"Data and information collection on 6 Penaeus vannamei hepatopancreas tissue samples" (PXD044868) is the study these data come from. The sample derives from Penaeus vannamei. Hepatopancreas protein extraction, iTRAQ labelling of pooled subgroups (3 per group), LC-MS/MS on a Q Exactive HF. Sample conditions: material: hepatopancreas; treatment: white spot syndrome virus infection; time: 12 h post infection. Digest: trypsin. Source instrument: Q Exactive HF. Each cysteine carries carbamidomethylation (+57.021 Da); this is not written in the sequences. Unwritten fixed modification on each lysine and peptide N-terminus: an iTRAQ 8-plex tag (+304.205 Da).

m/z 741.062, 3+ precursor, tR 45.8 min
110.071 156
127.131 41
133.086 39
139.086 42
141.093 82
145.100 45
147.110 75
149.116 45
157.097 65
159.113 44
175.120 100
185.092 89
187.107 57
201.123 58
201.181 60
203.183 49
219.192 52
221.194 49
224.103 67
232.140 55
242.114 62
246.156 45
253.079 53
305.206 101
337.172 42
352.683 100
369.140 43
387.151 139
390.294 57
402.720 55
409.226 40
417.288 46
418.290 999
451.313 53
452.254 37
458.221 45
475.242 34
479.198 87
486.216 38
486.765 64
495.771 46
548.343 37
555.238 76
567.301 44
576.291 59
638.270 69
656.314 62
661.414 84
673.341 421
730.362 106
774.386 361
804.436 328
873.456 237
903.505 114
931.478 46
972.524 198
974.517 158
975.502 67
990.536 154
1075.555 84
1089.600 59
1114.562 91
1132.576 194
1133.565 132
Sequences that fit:
1) LPSSDVSVGTTVTPTGWGR	confident, 99%
Modifications: only the fixed ones
Calculated mass: 2220.1693 Da
Explained intensity: 65%
Cleavages seen: 14 of 18
Neutral mass: 2220.164 Da
Residues the ladder does not order: P2-D5, G16-W17
Fragment ions: y1 = 175.12, y2 = 232.14, y4 = 475.24, y5 = 576.29, y6 = 673.34, y6^2+ = 337.17, y7 = 774.39, y8 = 873.46, y9 = 974.52, y10 = 1075.56, y11 = 1132.58, b1 = 418.29, b5 = 804.44, b6 = 903.51, b7 = 990.54, b8 = 1089.60, y4-NH3 = 458.22, y6-NH3 = 656.31, y11-H2O = 1114.56, b7-H2O = 972.52, a1 = 390.29, int. VG = 157.10, int. VS-CO = 159.11, int. PS = 185.09, int. VS = 187.11, int. TV = 201.12, int. PSSD = 387.15, int. PSSDV = 486.22